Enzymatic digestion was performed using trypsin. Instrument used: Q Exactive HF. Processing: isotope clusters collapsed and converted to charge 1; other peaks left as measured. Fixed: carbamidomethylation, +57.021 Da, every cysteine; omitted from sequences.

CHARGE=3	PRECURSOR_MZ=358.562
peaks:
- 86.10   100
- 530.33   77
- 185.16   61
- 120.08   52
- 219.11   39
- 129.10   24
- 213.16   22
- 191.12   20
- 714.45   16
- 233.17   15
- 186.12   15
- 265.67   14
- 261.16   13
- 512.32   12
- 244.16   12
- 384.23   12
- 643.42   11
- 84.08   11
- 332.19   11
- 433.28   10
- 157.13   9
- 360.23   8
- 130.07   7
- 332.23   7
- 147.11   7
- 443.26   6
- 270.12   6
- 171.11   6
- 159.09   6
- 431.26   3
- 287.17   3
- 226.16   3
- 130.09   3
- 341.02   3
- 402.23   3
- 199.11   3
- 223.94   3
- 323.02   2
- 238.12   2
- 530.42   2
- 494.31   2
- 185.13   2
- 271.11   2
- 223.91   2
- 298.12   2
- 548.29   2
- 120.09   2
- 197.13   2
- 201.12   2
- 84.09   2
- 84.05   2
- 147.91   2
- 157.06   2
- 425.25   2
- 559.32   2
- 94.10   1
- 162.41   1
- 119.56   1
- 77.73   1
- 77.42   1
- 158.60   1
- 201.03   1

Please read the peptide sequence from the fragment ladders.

At charge 3+, a precursor m/z of 358.562 gives a neutral mass of 1072.664 Da.

y-ion series, C-terminus onward, starting at 19.018 (water plus a proton):
y1 147.11: +128.09 = K
y3 332.23: +185.12 = maybe G + K; order not shown
y4 433.28: +101.05 = T
y5 530.33: +97.05 = P
y6 643.42: +113.09 = L/I
y7 714.45: +71.03 = A
The last y ion falls 359.22 short of MH+, which corresponds to an unassigned stretch

b series from the N-terminal end, starting value H+ (1.007):
b2 213.16: +212.15 = maybe L/I + V; order not shown
b3 360.23: +147.07 = F
b4 431.26: +71.03 = A

These steps get as far as [gap 212.15]FALPT[gap 185.12]K, leaving the gaps open. L stands for leucine or isoleucine, which have the same mass.

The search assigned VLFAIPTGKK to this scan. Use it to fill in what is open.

VL accounts for the 212.15 gap (calc. 212.152).
GK accounts for the 185.12 gap (calc. 185.116).
Peptide mass: 1072.664 Da (calculated).

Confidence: 99%
Peak labels: immonium L/I 86.10; y5+ 530.33; a2+ 185.16; immonium F 120.08; internal FA 219.11; y1-H2O+ 129.10; b2+ 213.16; internal FA-CO 191.12; y7+ 714.45; internal LF-CO 233.17; internal GK 186.12; y5++ 265.67; internal LF 261.16; y5-H2O+ 512.32; internal PTGK 384.23; y6+ 643.42; immonium K-NH3 84.08; y4+ 433.28; internal AI-CO 157.13; b3+ 360.23; y3+ 332.23; y1+ 147.11; internal PT-CO 171.11; b4+ 431.26; internal TGK 287.17; y1-NH3+ 130.09; internal PT 199.11; internal AI 185.13